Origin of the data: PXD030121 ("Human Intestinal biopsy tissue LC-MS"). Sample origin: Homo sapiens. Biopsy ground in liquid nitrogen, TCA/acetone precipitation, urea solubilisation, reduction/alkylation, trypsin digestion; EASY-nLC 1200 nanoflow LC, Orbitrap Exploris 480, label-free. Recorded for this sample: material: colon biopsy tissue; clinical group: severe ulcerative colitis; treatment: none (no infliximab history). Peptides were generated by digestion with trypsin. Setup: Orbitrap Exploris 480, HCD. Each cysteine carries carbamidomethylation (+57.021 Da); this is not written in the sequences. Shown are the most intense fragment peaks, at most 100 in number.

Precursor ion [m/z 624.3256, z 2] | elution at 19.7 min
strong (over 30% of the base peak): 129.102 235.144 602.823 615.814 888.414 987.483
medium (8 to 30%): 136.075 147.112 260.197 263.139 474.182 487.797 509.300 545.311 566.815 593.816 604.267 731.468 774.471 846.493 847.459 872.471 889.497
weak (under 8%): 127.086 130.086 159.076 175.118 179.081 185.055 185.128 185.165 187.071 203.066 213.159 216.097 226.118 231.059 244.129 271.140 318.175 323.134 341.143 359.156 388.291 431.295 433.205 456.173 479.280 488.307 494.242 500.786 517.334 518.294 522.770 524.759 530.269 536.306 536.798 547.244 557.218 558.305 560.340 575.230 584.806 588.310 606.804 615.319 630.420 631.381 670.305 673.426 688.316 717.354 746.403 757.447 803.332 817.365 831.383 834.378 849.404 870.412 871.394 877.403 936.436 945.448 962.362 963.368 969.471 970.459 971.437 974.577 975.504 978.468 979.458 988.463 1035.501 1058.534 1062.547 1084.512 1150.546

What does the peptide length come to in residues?
Residue count: 10.

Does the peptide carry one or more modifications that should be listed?
Yes. The peptide carries the following: carbamylation on K8.

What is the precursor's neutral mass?
1246.637 Da [(m/z − 1.00728) × 2].

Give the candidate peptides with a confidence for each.
DDKDTIEK(carb)LK (highly likely)

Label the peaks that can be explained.
129.10 y(1)-H2O+, 130.09 y(1)-NH3+, 147.11 y(1)+, 203.07 a(2)+, 231.06 b(2)+, 260.20 y(2)+, 341.14 b(3)-H2O+, 359.16 b(3)+, 431.30 y(3)+, 456.17 b(4)-H2O+, 474.18 b(4)+, 500.79 y(8)-NH3++, 509.30 y(8)++, 557.22 b(5)-H2O+, 558.31 y(9)-NH3++, 560.34 y(4)+, 566.82 y(9)++, 575.23 b(5)+, 615.32 parent-H2O++, 615.81 parent-NH3++, 670.31 b(6)-H2O+, 673.43 y(5)+, 688.32 b(6)+, 757.45 y(6)-NH3+, 774.47 y(6)+, 817.37 b(7)+, 872.47 y(7)-NH3+, 889.50 y(7)+, 971.44 b(8)-NH3+, 988.46 b(8)+, 1084.51 b(9)-NH3+

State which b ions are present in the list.
b2, b3, b4, b5, b6, b7 and b8.

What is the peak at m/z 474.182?
Ion b(4)+ is the peak at m/z 474.182: the first 4 residues (DDKD), charge 1+.